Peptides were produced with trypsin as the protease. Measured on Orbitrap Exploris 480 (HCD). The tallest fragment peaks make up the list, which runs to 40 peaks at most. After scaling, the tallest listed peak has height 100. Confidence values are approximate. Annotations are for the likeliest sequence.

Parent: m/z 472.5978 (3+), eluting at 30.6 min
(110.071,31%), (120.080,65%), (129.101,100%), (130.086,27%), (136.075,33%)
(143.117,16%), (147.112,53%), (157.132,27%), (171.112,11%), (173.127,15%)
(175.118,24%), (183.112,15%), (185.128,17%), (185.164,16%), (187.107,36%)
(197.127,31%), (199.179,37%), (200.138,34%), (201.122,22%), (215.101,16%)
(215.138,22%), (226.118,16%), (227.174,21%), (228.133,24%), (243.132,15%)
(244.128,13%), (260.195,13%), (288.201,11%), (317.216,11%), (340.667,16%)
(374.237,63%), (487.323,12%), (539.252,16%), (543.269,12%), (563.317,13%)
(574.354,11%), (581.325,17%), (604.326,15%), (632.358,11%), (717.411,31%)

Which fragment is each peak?
147.112 is y1+; 260.195 is y2+; 317.216 is y3+; 374.237 is y4+; 487.323 is y5+; 574.354 is y6+; 243.132 is b2+; 129.101 is y1-H2O+; 130.086 is y1-NH3+; 581.325 is b5-H2O+; 215.138 is a2+; 228.133 is int. LGG

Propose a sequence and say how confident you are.
ELDKLENSLGGIK
ID confidence: very strong